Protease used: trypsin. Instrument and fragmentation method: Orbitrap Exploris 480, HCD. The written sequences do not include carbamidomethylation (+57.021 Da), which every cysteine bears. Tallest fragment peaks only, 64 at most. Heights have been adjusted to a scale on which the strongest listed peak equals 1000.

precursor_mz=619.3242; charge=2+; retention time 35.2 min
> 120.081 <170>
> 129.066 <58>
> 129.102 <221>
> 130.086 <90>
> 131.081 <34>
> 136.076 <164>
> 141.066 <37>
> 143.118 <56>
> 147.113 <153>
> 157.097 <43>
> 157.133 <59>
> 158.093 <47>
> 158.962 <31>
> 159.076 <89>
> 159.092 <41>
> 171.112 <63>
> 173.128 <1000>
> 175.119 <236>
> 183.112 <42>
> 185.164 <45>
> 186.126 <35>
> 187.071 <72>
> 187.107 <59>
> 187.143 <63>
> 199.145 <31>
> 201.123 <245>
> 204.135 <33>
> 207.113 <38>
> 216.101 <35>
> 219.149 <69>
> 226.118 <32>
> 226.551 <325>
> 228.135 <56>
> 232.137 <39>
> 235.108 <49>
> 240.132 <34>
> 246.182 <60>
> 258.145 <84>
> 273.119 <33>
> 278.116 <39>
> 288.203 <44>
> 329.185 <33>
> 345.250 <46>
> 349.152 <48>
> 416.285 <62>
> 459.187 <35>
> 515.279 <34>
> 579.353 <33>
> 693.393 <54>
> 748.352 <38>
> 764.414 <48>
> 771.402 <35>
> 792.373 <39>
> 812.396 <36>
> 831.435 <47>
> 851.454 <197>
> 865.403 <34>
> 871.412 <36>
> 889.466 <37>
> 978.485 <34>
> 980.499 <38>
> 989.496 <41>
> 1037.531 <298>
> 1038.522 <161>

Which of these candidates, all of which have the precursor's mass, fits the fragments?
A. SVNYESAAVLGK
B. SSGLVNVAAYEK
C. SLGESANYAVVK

C, namely SLGESANYAVVK. Matched b and y ion counts: 4 for A, 1 for B and 11 for C.

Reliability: 0.99
Explained peaks: {"y1": 147.113, "y2": 246.182, "y3": 345.250, "y4": 416.285, "y5": 579.353, "y6": 693.393, "y8": 851.454, "y9": 980.499, "y10": 1037.531, "b2": 201.123, "b3": 258.145, "y1-18": 129.102, "y1-17": 130.086, "b2-18": 183.112, "b3-18": 240.132, "a2": 173.128, "int(SA-28)": 131.081, "int(SA-18)": 141.066, "int(LG-28)": 143.118, "int(SA)": 159.076, "int(LG)": 171.112, "int(GE)": 187.071, "int(VV)": 199.145, "int(YA-28)": 207.113, "int(YA)": 235.108, "int(SAN)": 273.119, "int(NY)": 278.116, "int(ANY)": 349.152, "Imm-Y": 136.076}